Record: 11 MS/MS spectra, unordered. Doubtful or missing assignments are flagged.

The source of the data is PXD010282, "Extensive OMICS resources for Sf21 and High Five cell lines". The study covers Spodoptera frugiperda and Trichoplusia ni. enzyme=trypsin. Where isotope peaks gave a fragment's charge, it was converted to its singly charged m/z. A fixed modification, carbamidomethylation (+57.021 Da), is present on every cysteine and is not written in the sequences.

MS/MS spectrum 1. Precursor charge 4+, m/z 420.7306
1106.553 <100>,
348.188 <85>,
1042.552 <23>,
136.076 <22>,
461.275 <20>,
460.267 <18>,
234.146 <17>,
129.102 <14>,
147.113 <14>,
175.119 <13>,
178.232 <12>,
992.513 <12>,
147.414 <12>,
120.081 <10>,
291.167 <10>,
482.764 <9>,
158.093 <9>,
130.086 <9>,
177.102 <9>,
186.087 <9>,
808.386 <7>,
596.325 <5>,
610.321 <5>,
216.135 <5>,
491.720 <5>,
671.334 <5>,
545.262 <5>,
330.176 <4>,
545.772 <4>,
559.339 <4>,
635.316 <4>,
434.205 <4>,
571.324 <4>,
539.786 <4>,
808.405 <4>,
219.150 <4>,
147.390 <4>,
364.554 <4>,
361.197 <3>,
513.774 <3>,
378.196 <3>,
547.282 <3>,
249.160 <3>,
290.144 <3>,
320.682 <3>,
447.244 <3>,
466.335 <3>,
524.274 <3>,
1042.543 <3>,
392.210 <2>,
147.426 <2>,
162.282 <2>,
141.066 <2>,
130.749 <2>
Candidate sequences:
1) NALHM[Oxidation]RPGVNIIGGSK	secure
Stretches of unproven order: N1-A2, L3-V9
Peaks accounted for: 129.102 -> y1-H2O, 130.086 -> y1-NH3, 147.113 -> y1, 158.093 -> a2, 186.087 -> b2, 216.135 -> y2-H2O, 234.146 -> y2, 291.167 -> y3, 330.176 -> y4-H2O, 348.188 -> y4, 461.275 -> y5, 545.262 -> b10-NH3(2+), 610.321 -> b11(2+), 992.513 -> b9, 1042.552 -> b10-CH4SO, 1106.553 -> b10

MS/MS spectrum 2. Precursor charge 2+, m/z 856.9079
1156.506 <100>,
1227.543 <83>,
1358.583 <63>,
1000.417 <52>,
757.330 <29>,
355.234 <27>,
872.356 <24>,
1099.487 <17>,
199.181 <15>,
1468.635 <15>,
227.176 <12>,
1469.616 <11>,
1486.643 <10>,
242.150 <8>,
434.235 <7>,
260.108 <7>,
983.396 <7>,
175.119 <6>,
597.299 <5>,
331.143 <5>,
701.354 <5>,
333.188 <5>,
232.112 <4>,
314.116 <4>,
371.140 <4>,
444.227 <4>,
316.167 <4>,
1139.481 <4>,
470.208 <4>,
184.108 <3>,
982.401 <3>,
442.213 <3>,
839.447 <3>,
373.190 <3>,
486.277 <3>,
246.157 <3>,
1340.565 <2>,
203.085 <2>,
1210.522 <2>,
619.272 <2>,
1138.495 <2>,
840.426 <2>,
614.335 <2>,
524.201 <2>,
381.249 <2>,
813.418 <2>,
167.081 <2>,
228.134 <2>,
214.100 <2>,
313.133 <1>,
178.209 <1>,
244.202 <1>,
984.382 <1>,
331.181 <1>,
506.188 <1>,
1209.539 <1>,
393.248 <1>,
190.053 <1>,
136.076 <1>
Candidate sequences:
1) LLQMAGVQDCYTSAR	secure
Stretches of unproven order: none
Peaks accounted for: 136.076 -> imm Y, 175.119 -> y1, 199.181 -> a2, 203.085 -> internal-MA, 227.176 -> b2, 228.134 -> internal-VQ, 232.112 -> internal-QM-CO, 242.150 -> internal-LQ, 246.157 -> y2, 260.108 -> internal-QM, 331.143 -> internal-QMA, 333.188 -> y3, 355.234 -> b3, 373.190 -> internal-LQM, 434.235 -> y4, 444.227 -> internal-LQMA, 486.277 -> b4, 597.299 -> y5, 614.335 -> b6, 757.330 -> y6, 872.356 -> y7, 982.401 -> y8-H2O, 983.396 -> y8-NH3, 1000.417 -> y8, 1099.487 -> y9, 1138.495 -> y10-H2O, 1139.481 -> y10-NH3, 1156.506 -> y10, 1209.539 -> y11-H2O, 1210.522 -> y11-NH3, 1227.543 -> y11, 1340.565 -> y12-H2O, 1358.583 -> y12, 1468.635 -> y13-H2O, 1469.616 -> y13-NH3, 1486.643 -> y13

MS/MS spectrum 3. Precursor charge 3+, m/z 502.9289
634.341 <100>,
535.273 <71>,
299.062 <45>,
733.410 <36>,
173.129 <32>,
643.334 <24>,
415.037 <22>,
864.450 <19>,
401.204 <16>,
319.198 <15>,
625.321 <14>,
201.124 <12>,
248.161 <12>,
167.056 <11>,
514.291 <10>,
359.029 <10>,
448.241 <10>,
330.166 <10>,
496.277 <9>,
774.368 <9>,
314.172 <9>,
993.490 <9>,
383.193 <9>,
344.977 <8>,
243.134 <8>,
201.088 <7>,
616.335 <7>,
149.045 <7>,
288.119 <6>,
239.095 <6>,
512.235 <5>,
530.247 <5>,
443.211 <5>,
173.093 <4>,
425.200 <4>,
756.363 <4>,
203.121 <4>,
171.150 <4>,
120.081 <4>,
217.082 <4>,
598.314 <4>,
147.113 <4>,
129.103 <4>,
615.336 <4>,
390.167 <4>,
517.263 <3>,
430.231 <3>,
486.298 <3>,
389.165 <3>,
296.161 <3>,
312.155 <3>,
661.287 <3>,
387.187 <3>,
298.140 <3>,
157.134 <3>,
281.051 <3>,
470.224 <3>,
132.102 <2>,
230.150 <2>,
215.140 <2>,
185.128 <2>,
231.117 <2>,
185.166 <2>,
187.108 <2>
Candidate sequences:
1) SLEALEMVVSEATK	secure
Stretches of unproven order: S1-L2
Peaks accounted for: 129.103 -> y1-H2O, 147.113 -> y1, 157.134 -> internal-AL-CO, 173.093 -> internal-AT, 173.129 -> a2, 185.128 -> internal-AL, 187.108 -> internal-VS, 201.088 -> internal-EA, 201.124 -> b2, 203.121 -> internal-MV-CO, 215.140 -> internal-LE-CO, 217.082 -> internal-SE, 230.150 -> y2-H2O, 231.117 -> internal-MV, 243.134 -> internal-LE, 248.161 -> y2, 288.119 -> internal-SEA, 296.161 -> internal-LEA-H2O, 312.155 -> b3-H2O, 314.172 -> internal-LEA, 319.198 -> y3, 330.166 -> b3, 383.193 -> b4-H2O, 387.187 -> internal-VSEA, 389.165 -> internal-SEAT, 401.204 -> b4, 430.231 -> y4-H2O, 443.211 -> internal-EALE, 448.241 -> y4, 496.277 -> b5-H2O, 514.291 -> b5, 517.263 -> y5-H2O, 535.273 -> y5, 615.336 -> a6, 616.335 -> y6-H2O, 625.321 -> b6-H2O, 634.341 -> y6, 643.334 -> b6, 733.410 -> y7, 756.363 -> b7-H2O, 774.368 -> b7, 864.450 -> y8, 993.490 -> y9

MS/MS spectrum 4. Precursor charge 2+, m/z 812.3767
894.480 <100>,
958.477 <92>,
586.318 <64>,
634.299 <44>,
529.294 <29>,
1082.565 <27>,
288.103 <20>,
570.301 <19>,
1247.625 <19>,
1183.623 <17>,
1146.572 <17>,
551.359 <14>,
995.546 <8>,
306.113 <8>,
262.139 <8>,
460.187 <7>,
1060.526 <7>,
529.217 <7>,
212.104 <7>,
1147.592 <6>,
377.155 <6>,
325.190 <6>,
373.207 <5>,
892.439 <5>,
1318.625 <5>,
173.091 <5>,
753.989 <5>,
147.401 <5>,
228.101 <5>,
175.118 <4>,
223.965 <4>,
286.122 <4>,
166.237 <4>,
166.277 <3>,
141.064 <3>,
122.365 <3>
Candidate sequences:
1) SSMATSTPNLPGSM[Oxidation]AR	probable
Stretches of unproven order: S1-M3, S6-T7, P8-L10, P11-A15
Peaks accounted for: 175.118 -> y1, 288.103 -> b3-H2O, 306.113 -> b3, 325.190 -> internal-PNL, 377.155 -> b4, 460.187 -> b5-H2O, 570.301 -> y6-CH4SO, 634.299 -> y6, 894.480 -> y9-CH4SO, 958.477 -> y9, 1082.565 -> y11-CH4SO, 1146.572 -> y11, 1247.625 -> y12, 1318.625 -> y13

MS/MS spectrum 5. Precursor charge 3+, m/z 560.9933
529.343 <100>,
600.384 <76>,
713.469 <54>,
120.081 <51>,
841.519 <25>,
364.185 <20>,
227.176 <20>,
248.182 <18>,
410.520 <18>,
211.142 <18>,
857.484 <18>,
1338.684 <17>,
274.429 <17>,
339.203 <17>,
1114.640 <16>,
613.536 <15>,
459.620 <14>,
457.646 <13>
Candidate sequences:
1) VADGLSSPLQLAGLLAR	probable
Stretches of unproven order: V1-L9, G13-R17
Peaks accounted for: 211.142 -> internal-PL, 227.176 -> internal-LL, 339.203 -> internal-PLQ, 529.343 -> y5, 600.384 -> y6, 713.469 -> y7, 841.519 -> y8

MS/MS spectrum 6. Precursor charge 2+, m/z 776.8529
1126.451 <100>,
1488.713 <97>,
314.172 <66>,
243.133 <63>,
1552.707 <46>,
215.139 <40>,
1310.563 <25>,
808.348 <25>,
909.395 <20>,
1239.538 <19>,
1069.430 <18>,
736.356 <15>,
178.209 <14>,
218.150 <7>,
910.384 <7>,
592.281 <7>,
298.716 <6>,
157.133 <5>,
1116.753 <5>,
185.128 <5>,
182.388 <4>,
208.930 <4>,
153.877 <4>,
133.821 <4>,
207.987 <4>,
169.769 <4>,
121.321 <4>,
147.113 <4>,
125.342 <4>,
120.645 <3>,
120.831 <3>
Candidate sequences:
1) IEALGCTSENMEAK	secure
Stretches of unproven order: I1-E2, S8-E9, N10-E12
Peaks accounted for: 147.113 -> y1, 157.133 -> internal-AL-CO, 185.128 -> internal-AL, 215.139 -> a2, 218.150 -> y2, 243.133 -> b2, 314.172 -> b3, 592.281 -> y5, 808.348 -> y7, 909.395 -> y8, 1069.430 -> y9, 1126.451 -> y10, 1239.538 -> y11, 1310.563 -> y12, 1552.707 -> parent

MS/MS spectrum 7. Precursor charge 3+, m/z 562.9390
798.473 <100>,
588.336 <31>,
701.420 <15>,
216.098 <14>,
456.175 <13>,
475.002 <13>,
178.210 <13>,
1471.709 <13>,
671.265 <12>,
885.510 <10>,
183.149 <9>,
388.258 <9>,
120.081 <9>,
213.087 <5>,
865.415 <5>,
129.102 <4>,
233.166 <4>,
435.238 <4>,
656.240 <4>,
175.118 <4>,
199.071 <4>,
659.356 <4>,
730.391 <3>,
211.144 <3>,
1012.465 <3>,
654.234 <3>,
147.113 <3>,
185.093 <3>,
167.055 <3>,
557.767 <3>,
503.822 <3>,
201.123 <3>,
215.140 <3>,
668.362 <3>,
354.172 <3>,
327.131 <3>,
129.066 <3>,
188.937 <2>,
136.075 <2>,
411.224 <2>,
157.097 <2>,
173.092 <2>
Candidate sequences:
1) TNPDGGEMSPLAEGLAK	secure
Stretches of unproven order: T1-N2, P3-E7, A12-E13, G14-A16
Peaks accounted for: 129.102 -> y1-H2O, 147.113 -> y1, 157.097 -> internal-SP-CO, 183.149 -> internal-PL-CO, 185.093 -> internal-SP, 199.071 -> b2-NH3, 201.123 -> y2-NH3, 211.144 -> internal-PL, 213.087 -> internal-PD, 216.098 -> b2, 327.131 -> internal-NPD, 388.258 -> y4, 411.224 -> internal-PLAE, 456.175 -> internal-PDGGE, 588.336 -> y6, 654.234 -> b7-NH3, 671.265 -> b7, 701.420 -> y7, 798.473 -> y8, 885.510 -> y9, 1471.709 -> y15

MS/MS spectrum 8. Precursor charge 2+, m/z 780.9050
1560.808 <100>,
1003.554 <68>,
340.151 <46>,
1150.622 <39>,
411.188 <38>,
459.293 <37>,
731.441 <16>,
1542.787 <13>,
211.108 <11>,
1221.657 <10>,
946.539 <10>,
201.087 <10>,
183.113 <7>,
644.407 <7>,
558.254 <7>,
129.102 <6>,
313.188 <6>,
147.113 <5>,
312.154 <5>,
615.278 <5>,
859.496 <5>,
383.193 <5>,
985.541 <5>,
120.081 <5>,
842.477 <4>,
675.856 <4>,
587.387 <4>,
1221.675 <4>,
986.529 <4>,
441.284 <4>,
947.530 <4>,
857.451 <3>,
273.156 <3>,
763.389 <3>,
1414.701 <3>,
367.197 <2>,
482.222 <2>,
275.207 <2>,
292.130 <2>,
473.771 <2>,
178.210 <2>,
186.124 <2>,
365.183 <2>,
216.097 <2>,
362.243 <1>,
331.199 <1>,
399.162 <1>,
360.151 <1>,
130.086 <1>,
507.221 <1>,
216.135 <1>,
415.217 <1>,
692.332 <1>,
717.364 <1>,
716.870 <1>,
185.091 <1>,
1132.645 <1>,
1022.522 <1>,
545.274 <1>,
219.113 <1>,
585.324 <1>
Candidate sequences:
1) [Gln->pyro-Glu]-QVEAFGSQSGKPSKK	secure
Stretches of unproven order: Q1-V2
Peaks accounted for: 120.081 -> imm F, 129.102 -> y1-H2O, 130.086 -> y1-NH3, 147.113 -> y1, 183.113 -> a2, 185.091 -> internal-PS, 186.124 -> internal-GK, 201.087 -> internal-EA, 211.108 -> b2, 216.097 -> internal-SQ, 216.135 -> internal-SK, 219.113 -> internal-AF, 273.156 -> internal-SGK, 275.207 -> y2, 292.130 -> internal-FGS, 312.154 -> a3, 313.188 -> internal-KPS, 340.151 -> b3, 360.151 -> internal-GSQS, 362.243 -> y3, 383.193 -> a4, 411.188 -> b4, 441.284 -> y4-H2O, 459.293 -> y4, 473.771 -> y9(2+), 558.254 -> b5, 587.387 -> y5, 615.278 -> b6, 644.407 -> y6, 675.856 -> y13(2+), 716.870 -> y14-NH3(2+), 731.441 -> y7, 842.477 -> y8-NH3, 859.496 -> y8, 946.539 -> y9, 985.541 -> y10-H2O, 986.529 -> y10-NH3, 1003.554 -> y10, 1150.622 -> y11, 1221.657 -> y12, 1414.701 -> b14, 1560.808 -> parent

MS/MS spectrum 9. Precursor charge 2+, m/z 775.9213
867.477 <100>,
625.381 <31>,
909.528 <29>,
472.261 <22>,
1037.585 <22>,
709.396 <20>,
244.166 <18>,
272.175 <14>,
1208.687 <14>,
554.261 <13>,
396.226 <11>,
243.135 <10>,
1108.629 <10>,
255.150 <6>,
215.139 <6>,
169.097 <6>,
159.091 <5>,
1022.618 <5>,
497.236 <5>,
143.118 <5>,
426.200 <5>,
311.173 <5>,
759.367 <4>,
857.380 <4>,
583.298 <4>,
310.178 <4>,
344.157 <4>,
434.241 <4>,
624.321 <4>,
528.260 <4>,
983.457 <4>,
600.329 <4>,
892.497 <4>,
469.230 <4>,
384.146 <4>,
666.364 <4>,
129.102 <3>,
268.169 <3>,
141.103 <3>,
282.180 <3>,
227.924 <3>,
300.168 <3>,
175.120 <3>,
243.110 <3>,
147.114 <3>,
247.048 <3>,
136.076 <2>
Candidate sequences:
1) GITGNAGIPAVQPMPK	probable
Stretches of unproven order: G1-N5, G7-I8, P9-V11, P13-M14
Peaks accounted for: 129.102 -> y1-H2O, 141.103 -> internal-PA-CO, 143.118 -> a2, 147.114 -> y1, 169.097 -> internal-PA, 215.139 -> internal-IT, 243.110 -> internal-GNA, 244.166 -> y2, 268.169 -> internal-GIP, 311.173 -> b4-H2O, 344.157 -> internal-TGNA, 396.226 -> internal-PAVQ, 426.200 -> b5-NH3, 434.241 -> y8(2+), 472.261 -> y4, 497.236 -> b6-NH3, 554.261 -> b7-NH3, 583.298 -> y5-NH3, 600.329 -> y5, 624.321 -> internal-PAVQPM, 666.364 -> b8-H2O, 867.477 -> y8, 1037.585 -> y10, 1108.629 -> y11

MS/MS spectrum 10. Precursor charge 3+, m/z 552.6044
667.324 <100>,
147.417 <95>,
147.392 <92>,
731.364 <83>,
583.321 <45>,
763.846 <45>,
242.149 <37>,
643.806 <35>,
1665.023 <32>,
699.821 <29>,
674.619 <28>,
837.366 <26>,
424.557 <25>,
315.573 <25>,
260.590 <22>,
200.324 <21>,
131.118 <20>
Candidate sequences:
1) LQQLM[Oxidation]QHNPQM[Oxidation]GAK	uncertain
Peaks accounted for: 242.149 -> b2, 583.321 -> y6-CH4SO, 643.806 -> y11(2+)

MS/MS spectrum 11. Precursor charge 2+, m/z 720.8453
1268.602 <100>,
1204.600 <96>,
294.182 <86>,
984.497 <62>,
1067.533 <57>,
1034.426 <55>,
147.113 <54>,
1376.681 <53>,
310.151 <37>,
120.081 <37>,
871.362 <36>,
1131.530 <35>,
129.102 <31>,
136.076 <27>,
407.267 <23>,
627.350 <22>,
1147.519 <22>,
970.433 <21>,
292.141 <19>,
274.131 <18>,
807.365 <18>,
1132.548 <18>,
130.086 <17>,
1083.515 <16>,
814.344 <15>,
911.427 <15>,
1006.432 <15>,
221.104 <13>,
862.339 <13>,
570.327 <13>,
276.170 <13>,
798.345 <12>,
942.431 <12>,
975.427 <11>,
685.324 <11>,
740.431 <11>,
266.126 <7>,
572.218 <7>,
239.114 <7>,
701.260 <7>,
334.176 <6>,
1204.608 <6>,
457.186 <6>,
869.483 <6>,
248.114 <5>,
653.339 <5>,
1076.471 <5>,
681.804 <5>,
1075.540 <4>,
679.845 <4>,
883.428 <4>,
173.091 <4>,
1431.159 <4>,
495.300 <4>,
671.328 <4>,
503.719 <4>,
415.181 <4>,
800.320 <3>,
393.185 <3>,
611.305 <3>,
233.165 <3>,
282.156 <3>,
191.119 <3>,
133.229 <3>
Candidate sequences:
1) ATHM[Oxidation]DELGYLFK	secure
Stretches of unproven order: none
Peaks accounted for: 120.081 -> imm F, 129.102 -> y1-H2O, 130.086 -> y1-NH3, 136.076 -> imm Y, 147.113 -> y1, 173.091 -> b2, 221.104 -> internal-TH-H2O, 239.114 -> internal-TH, 276.170 -> y2-H2O, 282.156 -> a3, 292.141 -> b3-H2O, 294.182 -> y2, 310.151 -> b3, 334.176 -> internal-LGY, 393.185 -> b4-CH4SO, 407.267 -> y3, 415.181 -> internal-DELG, 457.186 -> b4, 570.327 -> y4, 572.218 -> b5, 627.350 -> y5, 685.324 -> y11(2+), 701.260 -> b6, 740.431 -> y6, 807.365 -> b8-CH4SO, 814.344 -> b7, 869.483 -> y7, 871.362 -> b8, 970.433 -> b9-CH4SO, 984.497 -> y8, 1006.432 -> a9, 1034.426 -> b9, 1083.515 -> b10-CH4SO, 1131.530 -> y9, 1147.519 -> b10, 1204.600 -> y10-CH4SO, 1268.602 -> y10